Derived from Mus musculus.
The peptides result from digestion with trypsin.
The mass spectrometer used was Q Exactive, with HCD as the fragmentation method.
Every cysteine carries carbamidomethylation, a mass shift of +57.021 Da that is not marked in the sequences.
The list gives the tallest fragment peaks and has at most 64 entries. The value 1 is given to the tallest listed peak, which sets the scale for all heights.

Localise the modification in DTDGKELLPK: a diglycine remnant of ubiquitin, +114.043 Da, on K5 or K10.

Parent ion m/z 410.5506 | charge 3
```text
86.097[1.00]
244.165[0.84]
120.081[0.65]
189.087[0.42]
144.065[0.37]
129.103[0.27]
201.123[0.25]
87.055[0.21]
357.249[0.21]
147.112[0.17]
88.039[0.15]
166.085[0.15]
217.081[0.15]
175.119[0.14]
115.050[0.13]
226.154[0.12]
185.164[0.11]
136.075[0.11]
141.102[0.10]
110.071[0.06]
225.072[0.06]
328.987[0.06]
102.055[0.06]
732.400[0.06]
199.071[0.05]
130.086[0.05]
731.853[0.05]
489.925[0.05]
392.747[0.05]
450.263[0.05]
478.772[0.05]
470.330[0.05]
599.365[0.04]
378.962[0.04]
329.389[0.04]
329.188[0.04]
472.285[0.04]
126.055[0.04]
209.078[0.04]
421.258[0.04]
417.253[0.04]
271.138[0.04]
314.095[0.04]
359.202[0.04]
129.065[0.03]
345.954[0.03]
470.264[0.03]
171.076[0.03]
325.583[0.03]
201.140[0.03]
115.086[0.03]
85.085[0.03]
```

The fragment evidence, y(1) at 147.112, y(2) at 244.165 and y(3) at 357.249, agrees with K5 but not with K10. The site is K5, that is, DTDGK(+114.04)ELLPK.

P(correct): 0.99
Fragment assignments: 147.11 [y(1)] | 244.17 [y(2)] | 357.25 [y(3)] | 470.33 [y(4)] | 599.37 [y(5)] | 421.26 [y(6)^2] | 217.08 [b(2)] | 129.10 [y(1)-H2O] | 130.09 [y(1)-NH3] | 226.15 [y(2)-H2O] | 199.07 [b(2)-H2O] | 314.10 [b(3)-H2O] | 88.04 [a(1)] | 189.09 [a(2)] | 86.10 [immonium L/I] | 102.06 [immonium E]